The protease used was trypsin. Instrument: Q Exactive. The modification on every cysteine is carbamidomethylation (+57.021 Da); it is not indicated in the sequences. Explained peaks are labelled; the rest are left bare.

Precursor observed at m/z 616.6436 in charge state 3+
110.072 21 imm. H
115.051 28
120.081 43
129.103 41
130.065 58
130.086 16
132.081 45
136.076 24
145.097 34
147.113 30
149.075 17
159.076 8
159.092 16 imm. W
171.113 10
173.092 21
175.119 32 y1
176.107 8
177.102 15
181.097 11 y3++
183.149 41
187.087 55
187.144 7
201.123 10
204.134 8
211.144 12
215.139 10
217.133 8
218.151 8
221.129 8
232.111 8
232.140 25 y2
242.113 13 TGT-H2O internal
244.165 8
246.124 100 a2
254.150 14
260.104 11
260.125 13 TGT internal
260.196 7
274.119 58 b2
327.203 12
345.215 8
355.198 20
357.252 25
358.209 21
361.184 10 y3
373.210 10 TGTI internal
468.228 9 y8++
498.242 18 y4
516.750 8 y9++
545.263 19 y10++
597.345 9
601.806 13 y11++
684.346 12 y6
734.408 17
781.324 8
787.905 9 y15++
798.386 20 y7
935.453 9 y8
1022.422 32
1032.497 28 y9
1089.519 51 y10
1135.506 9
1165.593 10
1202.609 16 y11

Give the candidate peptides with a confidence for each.
SWTGTIIGPHNSVHEGR
How sure: 99%

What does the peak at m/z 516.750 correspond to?
At m/z 516.750: y9++, corresponding to the last 9 residues (PHNSVHEGR), charge 2+.

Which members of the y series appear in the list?
y1, y2, y3, y4, y6, y7, y8, y9, y10, y11 and y15.

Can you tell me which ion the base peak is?
The signal at m/z 246.124 corresponds to a2, namely the first 2 residues (SW), charge 1+, minus CO.

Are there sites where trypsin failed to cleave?
It has none.